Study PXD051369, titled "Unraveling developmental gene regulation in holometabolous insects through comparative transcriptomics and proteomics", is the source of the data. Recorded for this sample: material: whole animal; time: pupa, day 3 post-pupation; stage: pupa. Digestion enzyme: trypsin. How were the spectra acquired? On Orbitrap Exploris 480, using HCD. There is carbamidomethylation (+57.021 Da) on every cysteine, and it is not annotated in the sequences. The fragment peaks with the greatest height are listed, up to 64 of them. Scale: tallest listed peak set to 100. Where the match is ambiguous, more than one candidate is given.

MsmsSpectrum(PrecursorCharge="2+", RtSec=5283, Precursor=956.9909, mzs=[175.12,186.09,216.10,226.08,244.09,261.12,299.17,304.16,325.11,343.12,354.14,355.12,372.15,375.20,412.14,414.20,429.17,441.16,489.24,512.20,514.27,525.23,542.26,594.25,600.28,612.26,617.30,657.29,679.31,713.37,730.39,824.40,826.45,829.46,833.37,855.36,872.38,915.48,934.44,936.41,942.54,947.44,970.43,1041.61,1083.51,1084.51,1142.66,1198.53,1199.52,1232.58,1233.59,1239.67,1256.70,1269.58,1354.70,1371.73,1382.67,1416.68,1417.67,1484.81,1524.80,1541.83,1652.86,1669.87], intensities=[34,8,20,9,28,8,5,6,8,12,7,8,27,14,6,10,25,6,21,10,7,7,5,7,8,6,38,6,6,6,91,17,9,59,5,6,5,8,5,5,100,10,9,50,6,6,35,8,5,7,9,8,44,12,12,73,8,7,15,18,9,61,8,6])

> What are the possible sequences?
NEQGLDNTVLVLQNAER (prob. 99%)

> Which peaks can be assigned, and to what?
mz,ion
175.12,y1
186.09,int QG
216.10,a2
226.08,b2-H2O
244.09,b2
299.17,int QGL
304.16,y2
355.12,b3-NH3
372.15,b3
375.20,y3
414.20,int QGLD
429.17,b4
489.24,y4
514.27,a5
525.23,b5-NH3
542.26,b5
617.30,y5
657.29,b6
713.37,y6-NH3
730.39,y6
826.45,y15-H2O 2+
829.46,y7
872.38,b8
942.54,y8
1041.61,y9
1142.66,y10
1239.67,y11-NH3
1256.70,y11
1354.70,y12-NH3
1371.73,y12
1484.81,y13
1524.80,y14-NH3
1541.83,y14
1652.86,y15-NH3

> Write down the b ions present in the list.
b2, b3, b4, b5, b6 and b8.

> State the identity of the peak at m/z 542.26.
At m/z 542.26: b5, corresponding to the first 5 residues (NEQGL), charge 1+.

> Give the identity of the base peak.
Assignment for m/z 942.54: y8, i.e. the last 8 residues (LVLQNAER), charge 1+.